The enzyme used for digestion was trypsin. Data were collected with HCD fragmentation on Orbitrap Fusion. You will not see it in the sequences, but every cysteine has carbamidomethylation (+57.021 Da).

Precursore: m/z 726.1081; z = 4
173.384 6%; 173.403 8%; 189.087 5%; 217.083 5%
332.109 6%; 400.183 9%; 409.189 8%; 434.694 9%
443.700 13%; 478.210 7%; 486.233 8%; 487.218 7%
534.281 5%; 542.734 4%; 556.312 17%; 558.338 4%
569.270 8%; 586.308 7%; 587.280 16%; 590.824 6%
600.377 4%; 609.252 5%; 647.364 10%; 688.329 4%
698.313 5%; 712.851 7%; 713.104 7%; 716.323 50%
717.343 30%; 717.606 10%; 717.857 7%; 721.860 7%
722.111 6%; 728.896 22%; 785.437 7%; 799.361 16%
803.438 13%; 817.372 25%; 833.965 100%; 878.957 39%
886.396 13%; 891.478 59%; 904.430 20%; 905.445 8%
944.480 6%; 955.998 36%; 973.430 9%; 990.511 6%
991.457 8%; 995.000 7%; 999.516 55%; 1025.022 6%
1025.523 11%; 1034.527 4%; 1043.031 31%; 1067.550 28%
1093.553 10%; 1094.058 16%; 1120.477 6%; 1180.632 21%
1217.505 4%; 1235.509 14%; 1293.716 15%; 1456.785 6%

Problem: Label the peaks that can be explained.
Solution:
| m/z | ion |
|---|---|
| 558.338 | y(5) |
| 803.438 | y(8) +SGT |
| 1067.550 | y(10) +YT |
| 534.281 | y(10)++ |
| 1180.632 | y(11) +L |
| 590.824 | y(11)++ |
| 1293.716 | y(12) +I |
| 647.364 | y(12)++ |
| 1456.785 | y(13) +Y |
| 728.896 | y(13)++ |
| 785.437 | y(14)++ +L |
| 833.965 | y(15)++ +P |
| 556.312 | y(15)+++ |
| 891.478 | y(16)++ +D |
| 955.998 | y(17)++ +E |
| 999.516 | y(18)++ +S |
| 1043.031 | y(19)++ +S |
| 1093.553 | y(20)++ +T |
| 486.233 | b(4) |
| 587.280 | b(5) +T |
| 716.323 | b(6) +E |
| 817.372 | b(7) +T |
| 409.189 | b(7)++ |
| 1120.477 | b(10) +SSE |
| 1235.509 | b(11) +D |
| 990.511 | y(18)-H2O++ |
| 1034.527 | y(19)-NH3++ |
| 569.270 | b(5)-H2O |
| 698.313 | b(6)-H2O |
| 799.361 | b(7)-H2O |
| 400.183 | b(7)-H2O++ |
| 886.396 | b(8)-H2O |
| 443.700 | b(8)-H2O++ |
| 973.430 | b(9)-H2O |
| 487.218 | b(9)-H2O++ |
| 1217.505 | b(11)-H2O |
| 609.252 | b(11)-H2O++ |
| 688.329 | a(6) |
| 721.860 | precursor-NH3++++ |
| 189.087 | TS internal |
| 217.083 | SE internal |
| 332.109 | SED internal |
| 600.377 | PLYIL internal |
| 722.111 | precursor-NH3++++ 13C |
| 1094.058 | y(20)++ 13C |

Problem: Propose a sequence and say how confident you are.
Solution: EREATETSSEDPLYILYTSGTTGRPK
Posterior probability: 99%

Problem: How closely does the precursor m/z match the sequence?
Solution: Theory gives m/z 726.1083; the error is then -0.2 ppm.

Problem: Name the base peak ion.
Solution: The identity of the m/z 833.965 peak is y(15)++: the last 15 residues (PLYILYTSGTTGRPK), charge 2+.

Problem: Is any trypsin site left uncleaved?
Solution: Uncut after R2; total 1.